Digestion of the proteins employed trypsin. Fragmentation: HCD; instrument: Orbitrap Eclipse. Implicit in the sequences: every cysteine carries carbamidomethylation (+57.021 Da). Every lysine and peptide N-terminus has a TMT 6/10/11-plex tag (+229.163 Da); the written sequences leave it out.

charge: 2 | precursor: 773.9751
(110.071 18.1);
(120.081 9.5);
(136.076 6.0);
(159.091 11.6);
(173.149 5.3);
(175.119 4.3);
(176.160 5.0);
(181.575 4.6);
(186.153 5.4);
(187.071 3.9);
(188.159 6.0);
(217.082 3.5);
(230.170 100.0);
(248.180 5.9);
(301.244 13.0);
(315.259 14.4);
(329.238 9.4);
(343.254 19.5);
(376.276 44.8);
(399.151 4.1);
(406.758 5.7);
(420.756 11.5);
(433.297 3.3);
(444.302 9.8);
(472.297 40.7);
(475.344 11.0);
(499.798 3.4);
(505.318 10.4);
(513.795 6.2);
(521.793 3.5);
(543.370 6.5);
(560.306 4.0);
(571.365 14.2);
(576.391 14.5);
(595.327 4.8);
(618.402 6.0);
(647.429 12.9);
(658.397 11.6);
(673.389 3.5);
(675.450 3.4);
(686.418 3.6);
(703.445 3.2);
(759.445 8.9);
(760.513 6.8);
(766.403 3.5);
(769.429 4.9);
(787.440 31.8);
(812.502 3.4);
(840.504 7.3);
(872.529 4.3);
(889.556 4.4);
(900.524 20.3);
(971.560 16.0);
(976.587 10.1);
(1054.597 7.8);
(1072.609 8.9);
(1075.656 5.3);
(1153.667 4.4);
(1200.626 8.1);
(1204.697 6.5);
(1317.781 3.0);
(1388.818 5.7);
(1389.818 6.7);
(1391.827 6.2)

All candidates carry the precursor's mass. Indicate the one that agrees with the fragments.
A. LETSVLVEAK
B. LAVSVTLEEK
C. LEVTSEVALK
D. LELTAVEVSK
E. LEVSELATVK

E = LEVSELATVK.

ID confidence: very high, 99%
Labelled peaks: whole tag at 230.170; y1 at 376.276; b2 at 472.297; b5 at 787.440; b6 at 900.524; b1 at 343.254; b7 at 971.560; y3 at 576.391; a1 at 315.259; b3 at 571.365; y4 at 647.429; b4 at 658.397; y2 at 475.344; y7 at 976.587; a2 at 444.302; b8 at 1072.609; a5 at 759.445; b8-H2O at 1054.597; y5 at 760.513; a3 at 543.370; y9 at 1204.697; y8 at 1075.656; b5-H2O at 769.429; b9-H2O at 1153.667; y6 at 889.556; y6-NH3 at 872.529; int SE at 217.082